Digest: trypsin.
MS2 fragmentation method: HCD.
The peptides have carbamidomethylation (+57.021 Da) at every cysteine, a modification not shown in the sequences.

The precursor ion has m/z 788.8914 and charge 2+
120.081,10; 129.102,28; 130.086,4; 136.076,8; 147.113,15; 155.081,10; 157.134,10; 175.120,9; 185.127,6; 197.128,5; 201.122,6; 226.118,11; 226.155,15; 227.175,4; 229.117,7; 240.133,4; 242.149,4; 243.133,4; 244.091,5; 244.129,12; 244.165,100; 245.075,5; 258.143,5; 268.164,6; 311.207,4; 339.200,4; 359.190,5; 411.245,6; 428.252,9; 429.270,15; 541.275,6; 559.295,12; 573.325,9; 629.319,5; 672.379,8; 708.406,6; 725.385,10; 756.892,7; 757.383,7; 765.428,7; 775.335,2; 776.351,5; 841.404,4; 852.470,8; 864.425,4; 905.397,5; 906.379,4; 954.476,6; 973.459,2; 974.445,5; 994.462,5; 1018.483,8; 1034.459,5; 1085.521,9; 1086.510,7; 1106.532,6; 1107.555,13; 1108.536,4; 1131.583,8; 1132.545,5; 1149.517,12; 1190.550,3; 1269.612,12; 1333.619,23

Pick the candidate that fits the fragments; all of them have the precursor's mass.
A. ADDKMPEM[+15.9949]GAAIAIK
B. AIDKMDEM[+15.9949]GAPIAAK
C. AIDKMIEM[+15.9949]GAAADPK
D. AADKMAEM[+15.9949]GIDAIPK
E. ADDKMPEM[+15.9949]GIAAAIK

Best fit: C
Matches among the b and y ions: 1 for A, 6 for B, 13 for C, 4 for D and 1 for E.

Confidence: 99%
What each peak is:
- y1-H2O, 129.10
- y1-NH3, 130.09
- y1, 147.11
- a2, 157.13
- b2, 185.13
- y2-H2O, 226.16
- y2, 244.17
- y3, 359.19
- b4, 428.25
- b5-H2O, 541.28
- b5, 559.30
- y7, 629.32
- b6, 672.38
- parent-CH4SO^2+, 756.89
- y8, 776.35
- y9-CH4SO, 841.40
- y9, 905.40
- y10, 1018.48
- y11-CH4SO, 1085.52
- y11, 1149.52
- b13-CH4SO, 1269.61
- b13, 1333.62